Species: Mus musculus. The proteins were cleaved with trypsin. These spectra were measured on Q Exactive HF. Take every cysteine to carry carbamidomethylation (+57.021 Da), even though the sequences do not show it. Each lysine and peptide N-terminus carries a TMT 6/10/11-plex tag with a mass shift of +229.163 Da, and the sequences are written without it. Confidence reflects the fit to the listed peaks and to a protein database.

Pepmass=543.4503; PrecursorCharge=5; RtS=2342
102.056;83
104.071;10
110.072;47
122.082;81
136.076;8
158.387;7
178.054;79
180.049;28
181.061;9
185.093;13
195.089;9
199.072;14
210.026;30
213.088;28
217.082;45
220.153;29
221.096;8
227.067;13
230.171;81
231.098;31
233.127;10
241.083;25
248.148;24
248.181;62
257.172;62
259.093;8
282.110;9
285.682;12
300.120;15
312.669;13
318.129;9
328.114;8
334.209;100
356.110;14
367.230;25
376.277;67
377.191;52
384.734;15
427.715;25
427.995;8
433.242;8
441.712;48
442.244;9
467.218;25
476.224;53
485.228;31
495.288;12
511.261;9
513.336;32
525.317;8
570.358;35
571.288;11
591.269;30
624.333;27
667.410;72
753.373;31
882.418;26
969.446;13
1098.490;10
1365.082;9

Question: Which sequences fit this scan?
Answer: HQEEESETEEDEEDTPGHK, probability 99%

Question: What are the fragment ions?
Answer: [(376.28, "y1"), (513.34, "y2"), (257.17, "y2++"), (570.36, "y3"), (285.68, "y3++"), (667.41, "y4"), (334.21, "y4++"), (384.73, "y5++"), (442.24, "y6++"), (571.29, "y8++"), (367.23, "b1"), (495.29, "b2"), (248.15, "b2++"), (624.33, "b3"), (312.67, "b3++"), (753.37, "b4"), (377.19, "b4++"), (882.42, "b5"), (441.71, "b5++"), (969.45, "b6"), (485.23, "b6++"), (1098.49, "b7"), (433.24, "y6-H2O++"), (476.22, "b6-H2O++"), (591.27, "b8-H2O++"), (195.09, "GH internal"), (199.07, "ES-H2O internal"), (213.09, "ET-H2O internal"), (217.08, "ES internal"), (231.10, "ET internal"), (241.08, "EE-H2O internal"), (259.09, "EE internal"), (300.12, "SET-H2O internal"), (318.13, "SET internal"), (102.06, "immonium E"), (110.07, "immonium H"), (230.17, "intact tag")]

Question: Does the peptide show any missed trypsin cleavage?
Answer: No missed sites.